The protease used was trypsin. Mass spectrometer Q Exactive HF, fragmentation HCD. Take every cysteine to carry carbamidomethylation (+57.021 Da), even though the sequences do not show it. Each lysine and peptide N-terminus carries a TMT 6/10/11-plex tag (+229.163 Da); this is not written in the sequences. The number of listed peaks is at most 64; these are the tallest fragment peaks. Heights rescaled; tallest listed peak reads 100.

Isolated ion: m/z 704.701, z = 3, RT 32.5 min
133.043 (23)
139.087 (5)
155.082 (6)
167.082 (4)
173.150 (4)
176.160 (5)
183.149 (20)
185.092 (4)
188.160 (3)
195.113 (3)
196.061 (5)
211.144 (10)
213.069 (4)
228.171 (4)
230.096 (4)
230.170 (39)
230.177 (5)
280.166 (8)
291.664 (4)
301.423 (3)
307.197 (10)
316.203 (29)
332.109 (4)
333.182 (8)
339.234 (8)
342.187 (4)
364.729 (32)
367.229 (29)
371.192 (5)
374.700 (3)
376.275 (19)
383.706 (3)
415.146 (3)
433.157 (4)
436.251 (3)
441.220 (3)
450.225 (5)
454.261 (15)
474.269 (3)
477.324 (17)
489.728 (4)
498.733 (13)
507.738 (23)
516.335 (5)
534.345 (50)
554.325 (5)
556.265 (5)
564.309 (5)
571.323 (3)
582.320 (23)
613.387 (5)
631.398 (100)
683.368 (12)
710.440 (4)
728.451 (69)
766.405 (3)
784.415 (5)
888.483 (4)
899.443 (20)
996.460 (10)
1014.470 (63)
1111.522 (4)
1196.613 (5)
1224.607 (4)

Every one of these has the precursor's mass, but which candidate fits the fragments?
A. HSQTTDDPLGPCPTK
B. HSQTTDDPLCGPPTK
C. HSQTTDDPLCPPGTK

C, which is HSQTTDDPLCPPGTK. Per candidate, the matched b and y ions number 17 for A, 19 for B and 22 for C.

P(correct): 99%
Assignments: 631.398 -> y4 | 728.451 -> y5 | 1014.470 -> b7 | 534.345 -> y3 | 230.170 -> cleaved tag | 364.729 -> y5^2+ | 316.203 -> y4^2+ | 367.229 -> b1 | 582.320 -> b3 | 133.043 -> imm(C(cam)) | 507.738 -> b7^2+ | 899.443 -> b6 | 183.149 -> int. PL-CO | 376.275 -> y1 | 477.324 -> y2 | 454.261 -> b2 | 498.733 -> b7-H2O^2+ | 683.368 -> b4 | 211.144 -> int. PL | 307.197 -> y4-H2O^2+ | 996.460 -> b7-H2O | 339.234 -> a1 | 333.182 -> b4-H2O^2+ | 155.082 -> int. PG | 1196.613 -> y9-NH3 | 613.387 -> y4-H2O | 450.225 -> b6^2+ | 516.335 -> y3-H2O | 564.309 -> b3-H2O | 784.415 -> b5 | 556.265 -> b8^2+ | 554.325 -> a3 | 332.109 -> int. TDD | 710.440 -> y5-H2O | 888.483 -> y6 | 1224.607 -> b9 | 1111.522 -> b8 | 433.157 -> int. TTDD | 342.187 -> b4^2+ | 291.664 -> b3^2+ | 436.251 -> b2-H2O | 195.113 -> int. PP | 383.706 -> b5-H2O^2+ | 441.220 -> b6-H2O^2+ | 766.405 -> b5-H2O